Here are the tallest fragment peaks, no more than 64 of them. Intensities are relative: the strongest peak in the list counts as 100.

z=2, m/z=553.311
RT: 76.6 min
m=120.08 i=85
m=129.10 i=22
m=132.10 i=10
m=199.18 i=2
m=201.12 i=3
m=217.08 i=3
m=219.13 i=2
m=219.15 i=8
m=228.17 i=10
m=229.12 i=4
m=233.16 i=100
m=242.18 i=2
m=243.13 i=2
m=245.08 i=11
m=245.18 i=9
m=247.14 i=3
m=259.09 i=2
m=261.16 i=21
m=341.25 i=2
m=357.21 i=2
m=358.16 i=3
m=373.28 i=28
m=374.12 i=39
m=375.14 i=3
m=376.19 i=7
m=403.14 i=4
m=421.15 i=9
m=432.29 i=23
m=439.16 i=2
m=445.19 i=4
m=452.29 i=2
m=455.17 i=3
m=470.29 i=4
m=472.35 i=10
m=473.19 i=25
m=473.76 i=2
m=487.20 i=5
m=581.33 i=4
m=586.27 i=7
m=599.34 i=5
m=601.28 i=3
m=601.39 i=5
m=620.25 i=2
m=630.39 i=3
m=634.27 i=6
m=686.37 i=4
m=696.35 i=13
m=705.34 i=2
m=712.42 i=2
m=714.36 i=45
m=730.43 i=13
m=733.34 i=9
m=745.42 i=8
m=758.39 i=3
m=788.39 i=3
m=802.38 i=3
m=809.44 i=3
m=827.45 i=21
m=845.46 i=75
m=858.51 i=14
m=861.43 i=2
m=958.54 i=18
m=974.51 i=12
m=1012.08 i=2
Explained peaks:
120.08,immonium F
132.10,y1
201.12,int(LD-CO)
217.08,int(DE-CO)
228.17,int(VK)
229.12,int(LD)
233.16,a2
242.18,int(KL)
245.08,int(DE)
245.18,y2
259.09,int(EE)
261.16,b2
341.25,int(VKL)
357.21,int(EVK)
358.16,int(LDE)
373.28,y3
374.12,int(DEE)
376.19,b3
470.29,int(EVKL)
472.35,y4
473.19,int(DEEV)
487.20,int(LDEE)
601.39,y5
634.27,b5
705.34,a6
712.42,y6-H2O
730.43,y6
733.34,b6
827.45,y7-H2O
845.46,y7
861.43,b7
958.54,y8
974.51,b8
Candidates: {"FLDEEVKLI": "99%"}
Modified residues: none
Monoisotopic mass: 1104.6067 Da
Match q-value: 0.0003
From protein: Ferritin light chain (FTL, P02792)
Position in protein: 134-142

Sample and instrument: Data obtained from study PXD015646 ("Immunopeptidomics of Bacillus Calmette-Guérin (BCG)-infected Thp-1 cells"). Which protease was used? None; the peptides were measured undigested. The instrument used was Orbitrap Fusion Lumos.